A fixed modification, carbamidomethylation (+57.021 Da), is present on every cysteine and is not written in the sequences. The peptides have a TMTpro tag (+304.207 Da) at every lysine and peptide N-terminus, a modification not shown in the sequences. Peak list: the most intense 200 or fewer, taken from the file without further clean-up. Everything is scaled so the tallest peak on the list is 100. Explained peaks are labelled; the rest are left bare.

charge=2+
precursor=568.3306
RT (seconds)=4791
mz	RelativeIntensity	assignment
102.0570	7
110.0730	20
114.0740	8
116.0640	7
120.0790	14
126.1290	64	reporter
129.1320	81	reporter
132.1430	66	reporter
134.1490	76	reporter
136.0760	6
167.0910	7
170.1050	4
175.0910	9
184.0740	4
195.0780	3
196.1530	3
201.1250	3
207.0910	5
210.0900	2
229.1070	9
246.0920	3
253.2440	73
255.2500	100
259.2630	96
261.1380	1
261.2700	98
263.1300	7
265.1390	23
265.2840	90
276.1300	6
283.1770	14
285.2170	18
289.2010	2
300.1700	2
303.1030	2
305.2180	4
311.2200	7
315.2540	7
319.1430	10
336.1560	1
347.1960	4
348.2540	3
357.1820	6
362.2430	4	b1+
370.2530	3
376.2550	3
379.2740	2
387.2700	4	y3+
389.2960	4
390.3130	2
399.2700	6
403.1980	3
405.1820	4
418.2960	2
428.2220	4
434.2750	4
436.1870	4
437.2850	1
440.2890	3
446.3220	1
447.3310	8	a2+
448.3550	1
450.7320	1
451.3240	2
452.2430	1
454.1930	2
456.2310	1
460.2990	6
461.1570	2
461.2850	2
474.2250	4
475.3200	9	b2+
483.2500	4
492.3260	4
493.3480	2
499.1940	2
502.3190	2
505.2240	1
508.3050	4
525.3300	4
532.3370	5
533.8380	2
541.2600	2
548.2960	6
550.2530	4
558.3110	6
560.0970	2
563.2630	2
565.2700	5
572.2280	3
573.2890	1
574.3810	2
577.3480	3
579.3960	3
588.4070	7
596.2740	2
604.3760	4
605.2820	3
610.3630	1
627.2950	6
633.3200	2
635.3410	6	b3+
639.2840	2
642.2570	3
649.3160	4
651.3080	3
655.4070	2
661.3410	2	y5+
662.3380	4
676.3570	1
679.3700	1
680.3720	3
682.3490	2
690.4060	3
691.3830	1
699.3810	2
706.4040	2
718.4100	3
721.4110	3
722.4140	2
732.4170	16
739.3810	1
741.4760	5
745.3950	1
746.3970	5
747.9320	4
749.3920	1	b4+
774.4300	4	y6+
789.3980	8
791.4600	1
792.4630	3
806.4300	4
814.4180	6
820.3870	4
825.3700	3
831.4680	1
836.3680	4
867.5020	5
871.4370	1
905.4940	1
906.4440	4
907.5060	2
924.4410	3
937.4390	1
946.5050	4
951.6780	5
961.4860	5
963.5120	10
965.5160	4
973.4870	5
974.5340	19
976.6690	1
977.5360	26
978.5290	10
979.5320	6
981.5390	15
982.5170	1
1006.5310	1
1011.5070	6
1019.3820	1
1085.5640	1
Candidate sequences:
* GICNLVR | 85%
* something unlisted | 15%
Modified residues: only the fixed ones; Formula: C42[13C]7H87N13[15N]2O13S; Calculated monoisotopic mass: 1134.6504 Da; Precursor mass error: -3.3 ppm; Share of listed intensity explained: 23%; Cleavages seen: 4 of 6; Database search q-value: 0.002; Neutral mass: 1134.647 Da

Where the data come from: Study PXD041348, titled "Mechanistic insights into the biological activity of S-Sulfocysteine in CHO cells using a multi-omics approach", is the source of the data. Sample source (organism): Cricetulus griseus. Conditions of this sample: run type: fraction series; strain: CHO-K1 GS; material: cells; extract: tryptic peptides, high pH reversed-phase fraction; fraction: fraction 3. Proteolytic enzyme: trypsin. Which instrument? timsTOF Pro.